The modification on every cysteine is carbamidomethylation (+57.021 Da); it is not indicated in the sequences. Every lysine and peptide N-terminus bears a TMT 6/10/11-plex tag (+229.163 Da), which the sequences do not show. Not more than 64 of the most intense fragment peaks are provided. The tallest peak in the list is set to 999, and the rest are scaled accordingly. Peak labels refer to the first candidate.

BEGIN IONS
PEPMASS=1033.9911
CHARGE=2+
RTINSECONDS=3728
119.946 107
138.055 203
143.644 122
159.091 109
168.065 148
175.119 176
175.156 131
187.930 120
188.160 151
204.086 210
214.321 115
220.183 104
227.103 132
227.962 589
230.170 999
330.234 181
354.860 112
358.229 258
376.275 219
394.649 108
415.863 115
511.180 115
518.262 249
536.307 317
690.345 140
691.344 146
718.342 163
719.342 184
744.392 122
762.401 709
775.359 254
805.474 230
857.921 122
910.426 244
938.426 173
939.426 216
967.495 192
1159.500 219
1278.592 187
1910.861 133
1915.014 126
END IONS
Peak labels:
mz,ion
376.275,y1
536.307,y2
762.401,y4
358.229,b1
518.262,b2
718.342,b4
775.359,b5
938.426,b6
744.392,y4-H2O
330.234,a1
690.345,a4
910.426,a6
230.170,cleaved tag
Matches:
1. QCAEGYYGFPECK (confidence 99%)
Molecular formula: C86[13C]8H137N19[15N]2O27S2
Calculated mass: 2065.9643 Da
Share of listed intensity explained: 47%
Bond coverage: 8 of 12
Observed mass: 2065.968 Da

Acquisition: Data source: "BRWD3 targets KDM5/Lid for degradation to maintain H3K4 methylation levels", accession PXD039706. The sample under study is from Drosophila melanogaster. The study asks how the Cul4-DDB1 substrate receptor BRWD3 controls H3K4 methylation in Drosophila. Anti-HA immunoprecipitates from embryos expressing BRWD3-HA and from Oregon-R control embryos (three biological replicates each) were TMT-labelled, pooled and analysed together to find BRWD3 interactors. Recorded for this sample: material: embryos; time: 18-24 h after egg laying; extract: anti-HA immunoprecipitation; mixed conditions: BRWD3-HA IP and Oregon-R control IP, 3 replicates each. Proteins were cut into peptides with trypsin. Spectra were acquired by HCD fragmentation; the instrument was Orbitrap Fusion.